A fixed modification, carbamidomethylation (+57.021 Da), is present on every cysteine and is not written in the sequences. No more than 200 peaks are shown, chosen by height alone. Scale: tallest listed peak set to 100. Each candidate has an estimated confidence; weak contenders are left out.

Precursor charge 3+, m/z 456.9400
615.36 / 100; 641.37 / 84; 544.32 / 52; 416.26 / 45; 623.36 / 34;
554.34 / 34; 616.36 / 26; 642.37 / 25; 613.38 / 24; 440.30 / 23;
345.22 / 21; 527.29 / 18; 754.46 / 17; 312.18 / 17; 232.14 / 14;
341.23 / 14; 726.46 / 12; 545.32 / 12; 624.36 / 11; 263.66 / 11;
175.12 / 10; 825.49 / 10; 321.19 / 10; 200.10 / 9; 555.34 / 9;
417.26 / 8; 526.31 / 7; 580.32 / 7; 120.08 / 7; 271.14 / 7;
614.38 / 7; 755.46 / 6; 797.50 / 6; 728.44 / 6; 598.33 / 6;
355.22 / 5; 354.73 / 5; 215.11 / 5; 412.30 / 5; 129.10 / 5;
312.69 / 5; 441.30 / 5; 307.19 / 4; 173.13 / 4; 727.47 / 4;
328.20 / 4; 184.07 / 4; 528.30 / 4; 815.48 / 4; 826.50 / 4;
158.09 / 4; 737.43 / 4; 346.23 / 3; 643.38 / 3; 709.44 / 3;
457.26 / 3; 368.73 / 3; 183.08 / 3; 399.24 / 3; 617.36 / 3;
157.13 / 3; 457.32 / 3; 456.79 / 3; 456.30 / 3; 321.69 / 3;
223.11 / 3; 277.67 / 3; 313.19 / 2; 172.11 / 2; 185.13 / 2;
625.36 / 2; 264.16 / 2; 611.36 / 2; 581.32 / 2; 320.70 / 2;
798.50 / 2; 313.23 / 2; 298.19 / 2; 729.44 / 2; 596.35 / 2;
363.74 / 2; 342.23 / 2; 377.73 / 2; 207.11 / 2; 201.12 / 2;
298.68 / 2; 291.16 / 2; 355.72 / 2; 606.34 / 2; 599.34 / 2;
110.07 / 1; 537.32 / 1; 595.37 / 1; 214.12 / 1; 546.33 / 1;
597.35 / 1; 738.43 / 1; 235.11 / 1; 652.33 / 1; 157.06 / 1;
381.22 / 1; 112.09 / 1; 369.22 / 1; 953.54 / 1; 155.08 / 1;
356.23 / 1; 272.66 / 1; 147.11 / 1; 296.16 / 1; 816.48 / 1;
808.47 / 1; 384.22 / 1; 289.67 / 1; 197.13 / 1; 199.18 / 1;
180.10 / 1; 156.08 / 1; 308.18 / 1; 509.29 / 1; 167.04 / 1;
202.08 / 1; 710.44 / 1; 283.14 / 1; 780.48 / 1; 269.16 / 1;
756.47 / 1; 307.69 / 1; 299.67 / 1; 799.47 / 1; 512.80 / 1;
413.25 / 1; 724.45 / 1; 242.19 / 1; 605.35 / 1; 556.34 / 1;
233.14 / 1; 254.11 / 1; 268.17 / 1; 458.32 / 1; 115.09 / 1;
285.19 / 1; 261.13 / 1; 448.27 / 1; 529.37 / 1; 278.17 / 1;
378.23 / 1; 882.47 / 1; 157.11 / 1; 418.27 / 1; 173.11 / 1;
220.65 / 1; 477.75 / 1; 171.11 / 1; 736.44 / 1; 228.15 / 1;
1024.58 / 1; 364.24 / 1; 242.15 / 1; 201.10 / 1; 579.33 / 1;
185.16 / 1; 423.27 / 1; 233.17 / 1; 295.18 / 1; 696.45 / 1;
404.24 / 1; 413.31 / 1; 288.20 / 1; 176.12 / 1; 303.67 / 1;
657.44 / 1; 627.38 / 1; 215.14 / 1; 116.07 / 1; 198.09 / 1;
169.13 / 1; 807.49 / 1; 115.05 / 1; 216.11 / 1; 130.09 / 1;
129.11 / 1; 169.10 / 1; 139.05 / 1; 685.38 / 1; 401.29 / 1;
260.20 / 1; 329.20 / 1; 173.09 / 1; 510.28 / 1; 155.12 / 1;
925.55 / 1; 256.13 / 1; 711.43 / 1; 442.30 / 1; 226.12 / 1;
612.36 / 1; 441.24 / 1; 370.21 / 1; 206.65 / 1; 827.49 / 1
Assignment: RAIVNSLAQALGR (very high, 99%)
Mods: none | Calculated mass: 1367.7997 Da | Explained intensity: 84% | Observed mass: 1367.798 Da | Order taken from the database: R1-A2
Peak labels: 175.12 y1, 232.14 y2, 345.22 y3, 173.11 y3^2+, 416.26 y4, 544.32 y5, 272.66 y5^2+, 615.36 y6, 308.18 y6^2+, 728.44 y7, 815.48 y8, 228.15 b2, 341.23 b3, 440.30 b4, 220.65 b4^2+, 554.34 b5, 277.67 b5^2+, 641.37 b6, 321.19 b6^2+, 754.46 b7, 377.73 b7^2+, 825.49 b8, 413.25 b8^2+, 1024.58 b10, 512.80 b10^2+, 157.11 y1-18, 158.09 y1-17, 215.11 y2-17, 328.20 y3-17, 399.24 y4-17, 527.29 y5-17, 598.33 y6-17, 299.67 y6-17^2+, 423.27 b4-17, 537.32 b5-17, 269.16 b5-17^2+, 623.36 b6-18, 312.18 b6-18^2+, 736.44 b7-18, 737.43 b7-17, 368.73 b7-18^2+, 369.22 b7-17^2+, 808.47 b8-17, 404.24 b8-18^2+, 129.11 a1, 313.23 a3, 412.30 a4, 613.38 a6, 726.46 a7, 797.50 a8, 157.13 internal AI-28, 171.11 internal LG, 172.11 internal AQ-28, 173.13 internal SL-28, 184.07 internal NS-18, 185.13 internal AI, 200.10 internal AQ, 201.12 internal SL, 202.08 internal NS, 214.12 internal VN, 242.15 internal ALG, 271.14 internal AQA, 313.19 internal LAQ, 384.22 internal LAQA, 112.09 immonium R-17, 176.12 y1 13C, 216.11 y2-17 13C, 233.14 y2 13C, 278.17 b5^2+ 13C, 312.69 b6-18^2+ 13C, 321.69 b6^2+ 13C, 329.20 y3-17 13C, 342.23 b3 13C, 346.23 y3 13C, 378.23 b7^2+ 13C, 413.31 a4 13C, 417.26 y4 13C, 418.27 y4 13C2, 441.30 b4 13C, 442.30 b4 13C2, 528.30 y5-17 13C, 545.32 y5 13C, 546.33 y5 13C2, 555.34 b5 13C, 614.38 a6 13C, 616.36 y6 13C, 617.36 y6 13C2, 624.36 b6-18 13C, 625.36 b6-18 13C2, 642.37 b6 13C, 643.38 b6 13C2, 727.47 a7 13C, 729.44 y7 13C, 738.43 b7-17 13C, 755.46 b7 13C, 756.47 b7 13C2, 798.50 a8 13C, 816.48 y8 13C, 826.50 b8 13C, 827.49 b8 13C2

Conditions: Sample conditions: run type: standard. Ion dissociation was performed by HCD. Origin: chemical peptide synthesis.